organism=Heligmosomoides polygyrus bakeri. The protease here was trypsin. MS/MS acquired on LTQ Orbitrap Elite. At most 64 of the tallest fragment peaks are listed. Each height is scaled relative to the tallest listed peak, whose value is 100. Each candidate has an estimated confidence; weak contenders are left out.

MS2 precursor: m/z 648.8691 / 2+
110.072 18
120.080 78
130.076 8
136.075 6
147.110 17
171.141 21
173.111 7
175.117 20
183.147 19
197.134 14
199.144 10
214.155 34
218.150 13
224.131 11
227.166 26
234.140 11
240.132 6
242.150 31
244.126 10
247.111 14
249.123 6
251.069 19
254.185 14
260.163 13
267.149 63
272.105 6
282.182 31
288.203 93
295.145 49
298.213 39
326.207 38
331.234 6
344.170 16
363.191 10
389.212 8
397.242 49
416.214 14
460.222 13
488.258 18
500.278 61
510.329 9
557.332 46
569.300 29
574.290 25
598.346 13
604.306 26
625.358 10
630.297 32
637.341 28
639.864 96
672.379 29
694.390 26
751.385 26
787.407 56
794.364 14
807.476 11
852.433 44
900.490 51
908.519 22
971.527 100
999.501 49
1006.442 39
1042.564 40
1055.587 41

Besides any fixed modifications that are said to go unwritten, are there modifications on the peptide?
Nope.

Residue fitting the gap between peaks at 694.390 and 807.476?
The spacing of 113.086 matches leucine or isoleucine (L/I), whose residue mass is 113.084.

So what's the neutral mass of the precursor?
Applying (m/z − 1.00728) × 2 yields 1295.724 Da.

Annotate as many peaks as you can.
639.864 = precursor-H2O 2+; 120.080 = F immonium; 557.332 = y5; 1055.587 = y9; 214.155 = a2; 242.150 = b2; 694.390 = y6; 908.519 = y8; 110.072 = H immonium; 147.110 = y1; 218.150 = y2; 807.476 = y7; 331.234 = y3

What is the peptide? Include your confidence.
QLFTLHPELAK (secure, 99%)
Further peaks fit a co-eluting peptide: FFFTNHPDLR/2 at m/z 647.32, with 288.203 = y2; 295.145 = b2; 637.341 = y5; 751.385 = y6; 794.364 = b6; 852.433 = y7; 999.501 = y8; 1006.442 = b8